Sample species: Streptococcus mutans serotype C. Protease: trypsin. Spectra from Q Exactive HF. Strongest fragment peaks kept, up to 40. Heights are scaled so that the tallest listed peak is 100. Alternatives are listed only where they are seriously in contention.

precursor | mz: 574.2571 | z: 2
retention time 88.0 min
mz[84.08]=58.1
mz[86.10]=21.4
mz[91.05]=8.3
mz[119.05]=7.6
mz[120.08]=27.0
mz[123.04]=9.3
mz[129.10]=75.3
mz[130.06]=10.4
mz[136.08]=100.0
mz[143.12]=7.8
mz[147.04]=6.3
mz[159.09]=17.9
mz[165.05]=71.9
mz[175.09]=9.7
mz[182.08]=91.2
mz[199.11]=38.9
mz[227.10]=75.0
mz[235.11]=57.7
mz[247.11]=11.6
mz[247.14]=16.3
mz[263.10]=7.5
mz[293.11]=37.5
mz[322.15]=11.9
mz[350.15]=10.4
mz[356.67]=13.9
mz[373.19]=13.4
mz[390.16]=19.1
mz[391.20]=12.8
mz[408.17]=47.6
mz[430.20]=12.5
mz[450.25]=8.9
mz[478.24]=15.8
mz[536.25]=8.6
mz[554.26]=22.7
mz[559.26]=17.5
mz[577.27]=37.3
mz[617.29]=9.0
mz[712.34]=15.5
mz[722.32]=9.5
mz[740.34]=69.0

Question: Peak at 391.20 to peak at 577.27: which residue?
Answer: Here the gap is 186.07, a match for tryptophan (W) with its residue mass of 186.08.

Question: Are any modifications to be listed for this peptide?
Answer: Negative.

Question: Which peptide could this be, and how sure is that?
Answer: DFKWYPEY [0.99]

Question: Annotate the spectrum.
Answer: 84.08 is Imm-K-17 | 120.08 is Imm-F | 136.08 is Imm-Y | 159.09 is Imm-W | 182.08 is y1 | 199.11 is PE-28 internal | 227.10 is PE internal | 235.11 is a2 | 263.10 is b2 | 293.11 is y2-18 | 322.15 is WY-28 internal | 350.15 is WY internal | 373.19 is b3-18 | 390.16 is y3-18 | 391.20 is b3 | 408.17 is y3 | 478.24 is KWY internal | 559.26 is b4-18 | 577.27 is b4 | 712.34 is a5 | 722.32 is b5-18 | 740.34 is b5